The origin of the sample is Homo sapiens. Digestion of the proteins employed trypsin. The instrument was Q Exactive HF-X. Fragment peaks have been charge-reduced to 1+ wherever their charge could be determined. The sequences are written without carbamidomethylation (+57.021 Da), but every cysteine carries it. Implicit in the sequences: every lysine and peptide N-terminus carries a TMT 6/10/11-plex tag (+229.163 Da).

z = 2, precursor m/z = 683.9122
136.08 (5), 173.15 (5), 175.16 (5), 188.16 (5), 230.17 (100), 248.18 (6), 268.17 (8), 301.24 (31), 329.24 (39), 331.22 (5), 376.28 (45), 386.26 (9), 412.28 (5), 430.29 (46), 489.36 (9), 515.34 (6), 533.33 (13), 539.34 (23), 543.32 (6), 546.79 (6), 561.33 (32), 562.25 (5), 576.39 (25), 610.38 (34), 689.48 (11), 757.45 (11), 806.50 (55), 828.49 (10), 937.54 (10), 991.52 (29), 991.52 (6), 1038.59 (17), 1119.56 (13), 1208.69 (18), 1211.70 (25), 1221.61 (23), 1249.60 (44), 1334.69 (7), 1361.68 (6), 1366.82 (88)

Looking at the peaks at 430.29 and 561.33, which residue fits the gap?
Measured gap 131.04 versus residue mass 131.04: a match to methionine (M).

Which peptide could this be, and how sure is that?
VTMPVAYK
Posterior probability: 99%

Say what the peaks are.
376.28 = y1; 539.34 = y2; 610.38 = y3; 806.50 = y5; 937.54 = y6; 1038.59 = y7; 329.24 = b1; 430.29 = b2; 561.33 = b3; 757.45 = b5; 828.49 = b6; 412.28 = b2-H2O; 543.32 = b3-H2O; 301.24 = a1; 533.33 = a3; 1366.82 = parent; 268.17 = internal-PVA; 136.08 = imm(Y); 230.17 = whole tag

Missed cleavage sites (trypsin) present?
No.

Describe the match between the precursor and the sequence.
The theoretical m/z is 683.9121, which gives an error of +0.2 ppm.